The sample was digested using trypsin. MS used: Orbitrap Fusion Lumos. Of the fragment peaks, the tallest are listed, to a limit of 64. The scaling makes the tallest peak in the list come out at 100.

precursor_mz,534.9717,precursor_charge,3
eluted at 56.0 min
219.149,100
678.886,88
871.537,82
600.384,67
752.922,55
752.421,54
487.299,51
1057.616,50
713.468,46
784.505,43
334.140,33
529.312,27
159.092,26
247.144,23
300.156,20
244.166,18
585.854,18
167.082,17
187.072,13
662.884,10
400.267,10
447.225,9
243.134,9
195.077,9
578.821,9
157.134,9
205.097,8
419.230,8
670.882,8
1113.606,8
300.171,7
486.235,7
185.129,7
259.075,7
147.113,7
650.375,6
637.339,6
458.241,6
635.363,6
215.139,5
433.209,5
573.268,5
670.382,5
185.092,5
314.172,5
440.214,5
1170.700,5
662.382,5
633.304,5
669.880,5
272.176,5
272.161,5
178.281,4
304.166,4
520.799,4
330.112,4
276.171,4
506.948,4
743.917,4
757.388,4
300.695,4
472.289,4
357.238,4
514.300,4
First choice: VFGEIWSALLSRPK
Match probability: 99%
Calculated mass: 1601.8930 Da | Precursor error: +0.2 ppm | Cleavages seen: 13 of 13
Peaks accounted for: {"y1": 147.113, "internal AL-CO": 157.134, "imm. W": 159.092, "internal AL": 185.129, "internal GE": 187.072, "internal FG": 205.097, "internal EI-CO": 215.139, "a2": 219.149, "internal EI": 243.134, "y2": 244.166, "b2": 247.144, "internal SAL": 272.161, "internal IW-CO": 272.176, "a3": 276.171, "internal GEI": 300.156, "internal IW": 300.171, "y5²⁺": 300.695, "b3": 304.166, "internal FGE": 334.140, "y6²⁺": 357.238, "y3": 400.267, "b4": 433.209, "internal FGEI": 447.225, "internal IWSA": 458.241, "internal GEIW": 486.235, "y4": 487.299, "y9-NH3²⁺": 520.799, "y9²⁺": 529.312, "y10²⁺": 585.854, "y5": 600.384, "y11²⁺": 650.375, "y12-H2O²⁺": 669.880, "y12-H2O²⁺ isotope": 670.382, "y12-H2O²⁺ 2nd isotope": 670.882, "y12²⁺": 678.886, "y6": 713.468, "y13²⁺": 752.421, "y13²⁺ isotope": 752.922, "y7": 784.505, "y8": 871.537, "y9": 1057.616, "y10": 1170.700}